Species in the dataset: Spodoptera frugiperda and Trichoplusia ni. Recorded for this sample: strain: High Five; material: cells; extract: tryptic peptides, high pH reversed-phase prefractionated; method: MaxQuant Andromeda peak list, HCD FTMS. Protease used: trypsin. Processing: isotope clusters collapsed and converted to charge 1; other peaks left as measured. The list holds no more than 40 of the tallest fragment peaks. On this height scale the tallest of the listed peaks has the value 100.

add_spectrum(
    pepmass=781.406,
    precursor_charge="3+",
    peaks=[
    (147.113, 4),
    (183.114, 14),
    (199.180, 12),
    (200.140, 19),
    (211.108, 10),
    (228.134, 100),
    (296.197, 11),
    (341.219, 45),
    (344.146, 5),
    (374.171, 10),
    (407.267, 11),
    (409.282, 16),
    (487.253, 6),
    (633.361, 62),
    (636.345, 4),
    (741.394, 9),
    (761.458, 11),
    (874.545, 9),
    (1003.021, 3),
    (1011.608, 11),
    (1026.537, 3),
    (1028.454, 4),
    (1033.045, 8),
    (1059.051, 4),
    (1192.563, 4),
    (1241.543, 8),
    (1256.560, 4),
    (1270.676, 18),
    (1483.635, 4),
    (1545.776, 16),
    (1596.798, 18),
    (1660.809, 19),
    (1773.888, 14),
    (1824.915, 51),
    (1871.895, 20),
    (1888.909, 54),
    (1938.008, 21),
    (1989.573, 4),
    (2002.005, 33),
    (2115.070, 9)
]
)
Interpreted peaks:
147.113 → y1
407.267 → y3
633.361 → y5
761.458 → y6
874.545 → y7
1011.608 → y8
1270.676 → y11
1545.776 → y13
1660.809 → y14
1773.888 → y15
1888.909 → y16
2002.005 → y17
2115.070 → y18
228.134 → b2
341.219 → b3
1596.798 → y14-CH4SO
1824.915 → y16-CH4SO
1871.895 → y16-NH3
1938.008 → y17-CH4SO
211.108 → b2-NH3
200.140 → a2
344.146 → int. DLD
374.171 → int. PEF
487.253 → int. PEFL
Hits:
- LNLIDLDM(ox)QGSDHLKPEFLK 99%
Modified residues: oxidation on M8
Molecular formula: C104H168N26O33S
Theoretical neutral mass: 2341.1988 Da
Share of listed intensity explained: 84%
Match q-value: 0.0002
Order taken from the database: L1-N2, M8-Q9, G10-D12, P16-E17, F18-L19